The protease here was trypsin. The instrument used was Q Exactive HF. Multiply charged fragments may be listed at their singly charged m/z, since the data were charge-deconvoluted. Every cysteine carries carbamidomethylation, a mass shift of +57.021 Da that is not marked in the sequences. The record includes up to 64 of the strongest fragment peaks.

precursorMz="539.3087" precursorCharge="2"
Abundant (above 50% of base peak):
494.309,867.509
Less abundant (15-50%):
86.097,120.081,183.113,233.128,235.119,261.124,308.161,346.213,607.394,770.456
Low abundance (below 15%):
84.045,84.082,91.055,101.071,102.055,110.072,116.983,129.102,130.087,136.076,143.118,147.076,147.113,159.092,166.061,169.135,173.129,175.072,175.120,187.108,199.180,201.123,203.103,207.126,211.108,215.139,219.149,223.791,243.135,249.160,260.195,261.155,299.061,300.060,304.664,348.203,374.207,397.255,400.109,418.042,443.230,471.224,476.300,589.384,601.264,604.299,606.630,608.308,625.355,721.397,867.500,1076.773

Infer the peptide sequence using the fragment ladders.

With m/z 539.3087 and charge 2+, the precursor has a neutral mass of 1076.603 Da.

The y-ion series, read from the C-terminus, with a start of 19.018 (water plus a proton):
y1 147.113: +128.095 = K
y2 260.195: +113.082 = L/I
y3 397.255: +137.060 = H
y4 494.309: +97.054 = P
y5 607.394: +113.085 = L/I
y6 770.456: +163.062 = Y
y7 867.509: +97.053 = P
From the final y ion to the full peptide (MH+): 210.10 = a stretch that the mass alone does not identify

Series: b; read from: N-terminus; start: a proton (1.007):
b? 211.108: +210.101 = a stretch that the mass alone does not identify
b? 308.161: +97.053 = P
b? 471.224: +163.063 = Y

The steps fix [210.101 Da]PYLPHLK, where a mass stands for residues that they leave open. Each L may be isoleucine.

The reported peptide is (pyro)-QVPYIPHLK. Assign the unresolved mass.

(pyro)-QV accounts for the 210.101 gap (calc. 210.100).
Its calculated mass is 1076.602 Da, and the precursor gives 1076.603.

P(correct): 0.99
What each peak is: y(4) at 494.31; y(7) at 867.51; internal PY at 261.12; internal PY-CO at 233.13; L/I immonium at 86.10; internal PH at 235.12; y(6) at 770.46; b(3) at 308.16; a(2) at 183.11; y(5) at 607.39; y(1)-H2O at 129.10; y(1) at 147.11; internal IPH at 348.20; y(3) at 397.26; a(4) at 443.23; y(2) at 260.20; K-NH3 immonium at 84.08; internal PYI at 374.21; y(1)-NH3 at 130.09; Y immonium at 136.08; H immonium at 110.07; b(4) at 471.22; a(1) at 84.05; y(4)-H2O at 476.30; internal PH-CO at 207.13; Q immonium at 101.07; b(2) at 211.11